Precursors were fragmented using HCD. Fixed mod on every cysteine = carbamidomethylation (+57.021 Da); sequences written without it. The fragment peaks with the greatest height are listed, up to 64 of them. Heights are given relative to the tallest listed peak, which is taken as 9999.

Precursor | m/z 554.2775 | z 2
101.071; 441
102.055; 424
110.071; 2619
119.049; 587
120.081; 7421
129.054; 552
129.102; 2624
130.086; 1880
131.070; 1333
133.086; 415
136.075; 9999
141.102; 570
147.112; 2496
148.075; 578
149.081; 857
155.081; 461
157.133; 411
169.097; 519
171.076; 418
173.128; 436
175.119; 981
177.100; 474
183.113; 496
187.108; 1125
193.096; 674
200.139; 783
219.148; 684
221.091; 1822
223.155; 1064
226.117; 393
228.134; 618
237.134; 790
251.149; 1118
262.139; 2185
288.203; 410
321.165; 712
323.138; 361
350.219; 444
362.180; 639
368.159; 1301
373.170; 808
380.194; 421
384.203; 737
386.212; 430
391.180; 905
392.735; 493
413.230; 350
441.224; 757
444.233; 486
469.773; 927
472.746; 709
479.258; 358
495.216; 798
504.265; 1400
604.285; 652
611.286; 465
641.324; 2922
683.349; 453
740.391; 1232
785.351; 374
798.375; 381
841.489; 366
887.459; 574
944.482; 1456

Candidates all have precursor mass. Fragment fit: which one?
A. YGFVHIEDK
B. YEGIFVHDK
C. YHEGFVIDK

A fits best.

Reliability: 99%
Peak assignments:
147.11,y1
262.14,y2
391.18,y3
504.27,y4
641.32,y5
321.17,y5++
740.39,y6
887.46,y7
444.23,y7++
944.48,y8
472.75,y8++
221.09,b2
368.16,b3
604.29,b5
129.10,y1-H2O
130.09,y1-NH3
373.17,y3-H2O
193.10,a2
223.16,internal HI-CO
237.13,internal VH
251.15,internal HI
350.22,internal VHI
362.18,internal HIE-H2O
380.19,internal HIE
384.20,internal FVH
441.22,internal GFVH
479.26,internal VHIE
495.22,internal HIED
102.06,Imm-E
110.07,Imm-H
120.08,Imm-F
136.08,Imm-Y